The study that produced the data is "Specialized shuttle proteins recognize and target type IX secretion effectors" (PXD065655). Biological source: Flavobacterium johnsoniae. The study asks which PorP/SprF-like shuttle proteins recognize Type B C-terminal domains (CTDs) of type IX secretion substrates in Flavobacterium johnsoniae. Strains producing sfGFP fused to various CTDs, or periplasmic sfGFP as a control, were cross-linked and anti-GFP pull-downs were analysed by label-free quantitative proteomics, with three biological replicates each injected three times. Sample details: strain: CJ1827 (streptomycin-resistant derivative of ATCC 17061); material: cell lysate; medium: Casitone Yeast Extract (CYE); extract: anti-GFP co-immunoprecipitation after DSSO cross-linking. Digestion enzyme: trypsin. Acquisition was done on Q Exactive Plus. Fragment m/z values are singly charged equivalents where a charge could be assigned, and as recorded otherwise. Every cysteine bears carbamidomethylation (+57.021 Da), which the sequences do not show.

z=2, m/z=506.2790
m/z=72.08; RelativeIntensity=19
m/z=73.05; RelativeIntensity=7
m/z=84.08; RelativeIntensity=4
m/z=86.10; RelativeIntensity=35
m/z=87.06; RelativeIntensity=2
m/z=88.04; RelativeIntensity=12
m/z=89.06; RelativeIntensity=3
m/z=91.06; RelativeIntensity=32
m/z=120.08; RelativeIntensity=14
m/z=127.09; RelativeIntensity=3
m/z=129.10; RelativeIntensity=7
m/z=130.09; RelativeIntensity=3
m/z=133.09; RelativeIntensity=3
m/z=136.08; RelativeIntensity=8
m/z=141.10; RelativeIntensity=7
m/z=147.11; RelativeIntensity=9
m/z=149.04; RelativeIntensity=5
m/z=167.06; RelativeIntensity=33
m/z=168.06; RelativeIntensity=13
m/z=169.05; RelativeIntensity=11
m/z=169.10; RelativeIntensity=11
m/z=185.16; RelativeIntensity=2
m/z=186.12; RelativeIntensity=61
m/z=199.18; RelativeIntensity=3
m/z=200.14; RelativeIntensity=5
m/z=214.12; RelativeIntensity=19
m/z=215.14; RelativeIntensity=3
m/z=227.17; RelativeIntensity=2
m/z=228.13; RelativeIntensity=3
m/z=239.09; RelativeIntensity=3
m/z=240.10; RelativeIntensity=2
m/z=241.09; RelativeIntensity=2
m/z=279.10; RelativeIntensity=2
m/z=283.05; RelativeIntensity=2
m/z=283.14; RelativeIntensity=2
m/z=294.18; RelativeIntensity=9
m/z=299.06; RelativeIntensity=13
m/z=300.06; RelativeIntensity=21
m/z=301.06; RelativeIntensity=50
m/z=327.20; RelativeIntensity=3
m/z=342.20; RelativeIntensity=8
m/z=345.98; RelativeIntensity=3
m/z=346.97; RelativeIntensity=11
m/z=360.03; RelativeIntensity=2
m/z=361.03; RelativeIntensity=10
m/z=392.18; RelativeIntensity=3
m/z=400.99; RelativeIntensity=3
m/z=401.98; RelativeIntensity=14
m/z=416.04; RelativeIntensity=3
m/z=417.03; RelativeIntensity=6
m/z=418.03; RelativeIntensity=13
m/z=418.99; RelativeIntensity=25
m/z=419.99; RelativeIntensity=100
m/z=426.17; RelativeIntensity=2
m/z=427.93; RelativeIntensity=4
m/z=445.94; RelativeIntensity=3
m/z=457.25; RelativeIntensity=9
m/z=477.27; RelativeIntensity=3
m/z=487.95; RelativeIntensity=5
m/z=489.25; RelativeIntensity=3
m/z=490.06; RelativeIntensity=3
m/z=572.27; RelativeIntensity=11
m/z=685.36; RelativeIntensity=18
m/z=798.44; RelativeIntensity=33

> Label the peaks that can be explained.
| m/z | ion |
|---|---|
| 72.08 | V immonium |
| 84.08 | K-NH3 immonium |
| 86.10 | L/I immonium |
| 87.06 | a1 |
| 88.04 | D immonium |
| 120.08 | F immonium |
| 129.10 | y1-H2O |
| 130.09 | y1-NH3 |
| 136.08 | Y immonium |
| 147.11 | y1 |
| 186.12 | a2 |
| 214.12 | b2 |
| 294.18 | y2 |
| 327.20 | b3 |
| 342.20 | LID internal |
| 392.18 | IDY internal |
| 426.17 | DYF internal |
| 457.25 | y3 |
| 572.27 | y4 |
| 685.36 | y5 |
| 798.44 | y6 |

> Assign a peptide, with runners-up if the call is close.
NVLIDYFK
P(correct): 99%

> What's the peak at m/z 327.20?
mz=327.20; ion=b3; description=the first 3 residues (NVL), charge 1+

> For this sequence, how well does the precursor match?
Calculated m/z: 506.2791; error: -0.2 ppm.